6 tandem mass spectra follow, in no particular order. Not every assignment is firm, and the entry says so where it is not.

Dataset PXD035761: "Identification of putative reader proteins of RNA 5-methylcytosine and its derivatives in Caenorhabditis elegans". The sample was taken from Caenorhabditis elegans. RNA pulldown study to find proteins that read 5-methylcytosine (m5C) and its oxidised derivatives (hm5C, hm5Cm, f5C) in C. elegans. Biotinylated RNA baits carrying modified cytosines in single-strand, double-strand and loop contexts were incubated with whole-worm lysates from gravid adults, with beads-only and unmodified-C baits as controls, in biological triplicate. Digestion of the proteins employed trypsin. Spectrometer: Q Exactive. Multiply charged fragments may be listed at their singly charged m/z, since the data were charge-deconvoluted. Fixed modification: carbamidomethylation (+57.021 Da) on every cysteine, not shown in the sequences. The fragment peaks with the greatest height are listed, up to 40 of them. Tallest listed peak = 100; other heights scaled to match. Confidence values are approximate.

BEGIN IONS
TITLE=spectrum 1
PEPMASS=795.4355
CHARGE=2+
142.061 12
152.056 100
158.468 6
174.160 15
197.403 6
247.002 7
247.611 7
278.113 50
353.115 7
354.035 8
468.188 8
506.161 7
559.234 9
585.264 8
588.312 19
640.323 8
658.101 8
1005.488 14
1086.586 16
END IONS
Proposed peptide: YNILANTLVPTAGSR, 60%
Assignments: 278.113 = b(2); 588.312 = y(6); 1086.586 = y(11)

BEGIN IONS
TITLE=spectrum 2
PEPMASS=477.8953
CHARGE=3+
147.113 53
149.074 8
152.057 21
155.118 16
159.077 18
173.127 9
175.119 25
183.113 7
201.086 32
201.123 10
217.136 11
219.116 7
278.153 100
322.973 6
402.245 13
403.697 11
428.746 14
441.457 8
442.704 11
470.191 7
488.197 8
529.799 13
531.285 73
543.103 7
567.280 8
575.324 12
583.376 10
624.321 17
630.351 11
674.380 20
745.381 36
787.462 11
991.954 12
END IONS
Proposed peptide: SAEEAAQDVENLR, 99%
Cleavages seen: 7 of 12 | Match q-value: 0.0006
Assignments: 159.077 = b(2); 175.119 = y(1); 402.245 = y(3); 470.191 = b(5)-18; 488.197 = b(5); 531.285 = y(4); 630.351 = y(5); 745.381 = y(6)

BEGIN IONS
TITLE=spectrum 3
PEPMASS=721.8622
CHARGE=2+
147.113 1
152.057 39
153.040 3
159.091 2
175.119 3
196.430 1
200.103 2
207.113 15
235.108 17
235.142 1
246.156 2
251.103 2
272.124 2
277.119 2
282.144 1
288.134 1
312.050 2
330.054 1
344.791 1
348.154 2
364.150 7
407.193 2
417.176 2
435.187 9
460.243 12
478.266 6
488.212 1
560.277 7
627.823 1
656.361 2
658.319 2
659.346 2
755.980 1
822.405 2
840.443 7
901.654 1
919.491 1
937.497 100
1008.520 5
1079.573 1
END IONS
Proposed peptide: SFEAAPPSPVPSEK, 99%
Cleavages seen: 8 of 13 | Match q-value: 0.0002
Assignments: 147.113 = y(1); 207.113 = a(2); 235.108 = b(2); 272.124 = internal EAA; 277.119 = internal FE; 282.144 = internal PPS; 348.154 = internal FEA; 364.150 = b(3); 407.193 = a(4); 417.176 = b(4)-18; 435.187 = b(4); 460.243 = y(4); 478.266 = internal PPSPV; 488.212 = b(5)-18; 656.361 = y(6); 840.443 = y(8); 919.491 = y(9)-18; 937.497 = y(9); 1079.573 = y(11)

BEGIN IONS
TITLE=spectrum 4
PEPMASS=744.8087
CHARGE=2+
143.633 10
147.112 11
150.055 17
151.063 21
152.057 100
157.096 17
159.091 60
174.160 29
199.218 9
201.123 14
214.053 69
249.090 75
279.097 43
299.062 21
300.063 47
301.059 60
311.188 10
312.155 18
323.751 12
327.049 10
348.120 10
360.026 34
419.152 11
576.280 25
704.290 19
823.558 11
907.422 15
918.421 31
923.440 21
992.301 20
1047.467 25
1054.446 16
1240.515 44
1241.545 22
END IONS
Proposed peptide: TM[+15.9949]WSDFEWENK, 90%
Cleavages seen: 4 of 10 | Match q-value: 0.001
Assignments: 147.112 = y(1); 159.091 = imm W; 249.090 = b(2); 576.280 = y(4); 1054.446 = y(8); 1240.515 = y(9)

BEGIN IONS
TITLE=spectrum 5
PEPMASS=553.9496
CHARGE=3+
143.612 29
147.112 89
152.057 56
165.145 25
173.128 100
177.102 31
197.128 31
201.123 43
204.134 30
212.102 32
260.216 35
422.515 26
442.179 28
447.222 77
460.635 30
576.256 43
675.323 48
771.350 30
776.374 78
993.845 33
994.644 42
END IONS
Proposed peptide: AAGFNLPNVTVEDQGK, 90%
Cleavages seen: 6 of 15 | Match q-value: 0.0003
Assignments: 147.112 = y(1); 204.134 = y(2); 447.222 = y(4); 576.256 = y(5); 675.323 = y(6); 776.374 = y(7)

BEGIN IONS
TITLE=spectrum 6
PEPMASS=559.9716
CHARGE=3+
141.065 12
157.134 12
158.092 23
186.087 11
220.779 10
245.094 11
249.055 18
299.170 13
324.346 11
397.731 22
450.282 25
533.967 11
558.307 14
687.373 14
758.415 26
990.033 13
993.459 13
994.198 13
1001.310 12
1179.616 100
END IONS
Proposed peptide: NAITVPM[+15.9949]SALVDFRK, 90%
Cleavages seen: 4 of 14 | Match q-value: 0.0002
Assignments: 158.092 = a(2); 186.087 = b(2); 245.094 = internal PM[+15.9949]; 299.170 = b(3); 450.282 = y(3); 1179.616 = y(10)